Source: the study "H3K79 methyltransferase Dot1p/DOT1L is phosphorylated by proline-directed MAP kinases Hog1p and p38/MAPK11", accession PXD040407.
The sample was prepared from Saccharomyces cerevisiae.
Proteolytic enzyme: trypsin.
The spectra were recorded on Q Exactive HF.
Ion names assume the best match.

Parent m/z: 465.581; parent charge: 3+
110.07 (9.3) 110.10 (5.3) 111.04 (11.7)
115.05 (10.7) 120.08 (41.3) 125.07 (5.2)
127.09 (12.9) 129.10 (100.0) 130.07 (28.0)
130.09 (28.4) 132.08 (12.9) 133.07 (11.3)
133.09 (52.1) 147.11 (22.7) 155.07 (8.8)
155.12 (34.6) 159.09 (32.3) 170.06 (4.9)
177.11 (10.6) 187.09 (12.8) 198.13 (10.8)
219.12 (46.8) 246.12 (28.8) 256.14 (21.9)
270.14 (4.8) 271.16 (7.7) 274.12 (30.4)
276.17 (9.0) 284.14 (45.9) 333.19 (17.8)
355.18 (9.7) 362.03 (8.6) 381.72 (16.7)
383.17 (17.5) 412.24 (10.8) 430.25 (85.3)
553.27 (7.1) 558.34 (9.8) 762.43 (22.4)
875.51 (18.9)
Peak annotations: 147.11 y1, 333.19 y2, 430.25 y3, 558.34 y4, 762.43 y6, 381.72 y6 2+, 875.51 y7, 129.10 y1-H2O, 130.09 y1-NH3, 271.16 y4-NH3 2+, 270.14 b3-CH4SO, 219.12 a2, 120.08 imm. F, 159.09 imm. W
Sequence: M(+15.99)VSWLGFKPWK, near certain, 98%
Elemental formula: C69H99N15O14S
Intensity explained: 51%
Bonds covered: 6 of 10
Stretches of unproven order: M1-W4, G6-F7